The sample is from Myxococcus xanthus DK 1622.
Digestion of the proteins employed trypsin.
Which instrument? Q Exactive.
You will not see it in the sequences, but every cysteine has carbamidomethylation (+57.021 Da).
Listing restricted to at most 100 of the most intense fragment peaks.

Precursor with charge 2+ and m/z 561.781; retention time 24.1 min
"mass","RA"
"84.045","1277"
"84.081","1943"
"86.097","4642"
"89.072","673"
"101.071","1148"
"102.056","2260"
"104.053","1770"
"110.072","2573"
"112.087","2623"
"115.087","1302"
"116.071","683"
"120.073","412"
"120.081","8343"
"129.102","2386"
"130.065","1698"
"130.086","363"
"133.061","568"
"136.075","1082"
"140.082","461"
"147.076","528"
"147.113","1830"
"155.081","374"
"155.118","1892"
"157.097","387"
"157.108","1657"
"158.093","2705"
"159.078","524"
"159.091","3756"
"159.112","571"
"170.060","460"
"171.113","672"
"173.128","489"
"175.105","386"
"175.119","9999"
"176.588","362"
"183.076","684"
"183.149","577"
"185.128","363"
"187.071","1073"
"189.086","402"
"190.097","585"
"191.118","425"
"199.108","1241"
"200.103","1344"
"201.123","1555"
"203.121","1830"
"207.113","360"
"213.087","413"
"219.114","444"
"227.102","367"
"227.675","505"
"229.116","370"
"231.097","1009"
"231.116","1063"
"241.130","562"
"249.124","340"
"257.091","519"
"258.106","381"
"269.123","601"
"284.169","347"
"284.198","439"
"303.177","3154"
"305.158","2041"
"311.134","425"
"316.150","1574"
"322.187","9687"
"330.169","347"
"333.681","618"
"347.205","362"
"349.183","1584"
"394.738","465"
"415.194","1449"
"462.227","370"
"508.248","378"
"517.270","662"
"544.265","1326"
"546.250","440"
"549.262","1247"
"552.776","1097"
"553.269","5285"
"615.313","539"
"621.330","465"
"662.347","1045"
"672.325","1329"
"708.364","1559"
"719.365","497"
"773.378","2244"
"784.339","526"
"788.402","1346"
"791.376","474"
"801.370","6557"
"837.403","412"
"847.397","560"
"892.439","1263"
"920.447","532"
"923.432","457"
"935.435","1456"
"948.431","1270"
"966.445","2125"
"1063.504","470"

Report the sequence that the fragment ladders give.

From precursor m/z 561.781 and charge 2+, the neutral mass comes to 1121.547 Da.

y ions, from the C-terminus, starting at water plus a proton (19.018):
y1 175.119: +156.101 = R
y2 322.187: +147.068 = F
y? 508.248: +186.061 = possibly W, or A + D, or E + G
y? 621.330: +113.082 = L/I
y? 708.364: +87.034 = S
y? 837.403: +129.039 = E
y? 966.445: +129.042 = E
From the last y ion up to MH+: 156.11 = R

Beginning at a proton (1.007), read the b ions from the N-terminus:
b? 415.194: +414.187 = an open gap
b? 615.313: +200.119 = possibly L/I + S, or T + V
b? 672.325: +57.012 = G
b? 801.370: +129.045 = E
b? 948.431: +147.061 = F
MH+ minus water minus the last b ion: 156.11 = R

The matching sequence is REESLGEFR, which has a calculated mass of 1121.547 Da. The masses do not tell L from I, so that choice is not read from the ladders.

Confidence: secure
Interpreted peaks: y1 175.12, y2 322.19, y4 508.25, y5 621.33, y6 708.36, y7 837.40, y8 966.45, b3 415.19, b5 615.31, b6 672.33, b7 801.37, b8 948.43, y1-H2O 157.11, y1-NH3 158.09, y2-NH3 305.16, b2-NH3 269.12, b7-NH3 784.34, a7 773.38, a8 920.45, p-H2O++ 552.78, p-NH3++ 553.27, internal LG 171.11, internal SL-CO 173.13, internal GE 187.07, internal SL 201.12, immonium E-H2O 84.05, immonium L/I 86.10, immonium E 102.06, immonium R-NH3 112.09, immonium F 120.08